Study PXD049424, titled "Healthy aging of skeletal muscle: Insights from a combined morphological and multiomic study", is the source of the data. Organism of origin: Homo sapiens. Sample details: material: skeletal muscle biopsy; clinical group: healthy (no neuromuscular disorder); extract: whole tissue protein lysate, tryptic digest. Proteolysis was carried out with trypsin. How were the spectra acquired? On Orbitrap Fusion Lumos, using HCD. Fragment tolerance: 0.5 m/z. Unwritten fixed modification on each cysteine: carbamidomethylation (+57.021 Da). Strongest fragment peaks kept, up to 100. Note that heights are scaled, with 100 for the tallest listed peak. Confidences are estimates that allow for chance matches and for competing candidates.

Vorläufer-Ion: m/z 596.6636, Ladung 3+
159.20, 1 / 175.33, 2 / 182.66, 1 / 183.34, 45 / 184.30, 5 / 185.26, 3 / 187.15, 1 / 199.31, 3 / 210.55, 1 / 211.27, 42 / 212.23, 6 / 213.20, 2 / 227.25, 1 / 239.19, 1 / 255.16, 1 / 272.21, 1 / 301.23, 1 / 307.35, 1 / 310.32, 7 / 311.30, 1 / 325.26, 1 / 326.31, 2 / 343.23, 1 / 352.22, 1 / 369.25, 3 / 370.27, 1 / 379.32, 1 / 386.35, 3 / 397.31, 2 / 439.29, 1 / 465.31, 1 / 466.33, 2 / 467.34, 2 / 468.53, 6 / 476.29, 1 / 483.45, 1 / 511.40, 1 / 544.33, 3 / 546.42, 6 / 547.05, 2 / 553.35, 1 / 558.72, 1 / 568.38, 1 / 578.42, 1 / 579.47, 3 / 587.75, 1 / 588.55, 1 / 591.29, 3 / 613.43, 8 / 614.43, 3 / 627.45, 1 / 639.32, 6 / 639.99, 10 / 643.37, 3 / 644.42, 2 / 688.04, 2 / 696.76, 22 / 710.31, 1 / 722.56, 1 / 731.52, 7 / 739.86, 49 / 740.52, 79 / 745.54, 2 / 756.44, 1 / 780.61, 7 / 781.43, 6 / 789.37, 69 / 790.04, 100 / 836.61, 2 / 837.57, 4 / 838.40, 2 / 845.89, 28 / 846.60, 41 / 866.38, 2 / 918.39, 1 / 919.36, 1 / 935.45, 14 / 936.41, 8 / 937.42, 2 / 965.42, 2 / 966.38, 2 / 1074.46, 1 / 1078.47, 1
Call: PLVSNWRPPQPINNR (99%)
Formula: C80H126N26O21
Matched intensity: 48%
Residues whose order the peaks leave open: N5-W6, P8-Q10, P11-N14
Fragment ions:
- y_1+, 175.33
- y_5+, 613.43
- y_8+, 935.45
- y_8++, 468.53
- y_9++, 546.42
- y_11++, 696.76
- y_12++, 739.86
- y_13++, 789.37
- y_14++, 845.89
- b_2+, 211.27
- b_3+, 310.32
- b_4+, 397.31
- y_3-NH3+, 386.35
- y_13-H2O++, 780.61
- b_10-H2O++, 579.47
- a_2+, 183.34
- y_5+ isotope, 614.43
- y_8+ isotope, 936.41